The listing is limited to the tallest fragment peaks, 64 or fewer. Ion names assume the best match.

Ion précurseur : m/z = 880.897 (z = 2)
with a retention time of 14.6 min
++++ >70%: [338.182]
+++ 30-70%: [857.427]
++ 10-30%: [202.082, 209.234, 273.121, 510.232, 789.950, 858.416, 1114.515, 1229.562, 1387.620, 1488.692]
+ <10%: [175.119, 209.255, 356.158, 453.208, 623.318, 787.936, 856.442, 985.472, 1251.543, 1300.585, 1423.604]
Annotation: 175.119 (y1 +R), 338.182 (y2 +Y), 453.208 (y3 +N(+0.98)), 510.232 (y4 +G), 623.318 (y5 +I), 857.427 (y7 +PH), 985.472 (y8 +Q), 1114.515 (y9 +E), 1229.562 (y10 +D), 1300.585 (y11 +A), 1387.620 (y12 +S), 1488.692 (y13 +T), 202.082 (b2 +NS), 273.121 (b3 +A), 1251.543 (b12), 1423.604 (b14 +GN(+0.98)), 356.158 (b4-H2O)
Putative peptide: NSATSADEQPHIGN(+0.98)YR
Chance of being right: 0.99
Modified residues: deamidation on N14
Formula: C72H109N23O29
Monoisotopic mass: 1759.7762 Da
Explained intensity: 82%
Bond coverage: 13 of 15
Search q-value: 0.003
From protein: Serine/threonine-protein kinase MARK2 (MARK2, Q7KZI7)
Residues: 39-54
Species: Homo sapiens

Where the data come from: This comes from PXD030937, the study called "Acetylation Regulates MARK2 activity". The sample originates from Homo sapiens. Recorded for this sample: strain: 293A; material: immunopurified MARK2 gel band from transfected cells; genotype: MARK2-K82R (kinase inactive) overexpression. The digestion used trypsin. Mass spectrometer: Q Exactive HF. Fragmentation method: HCD.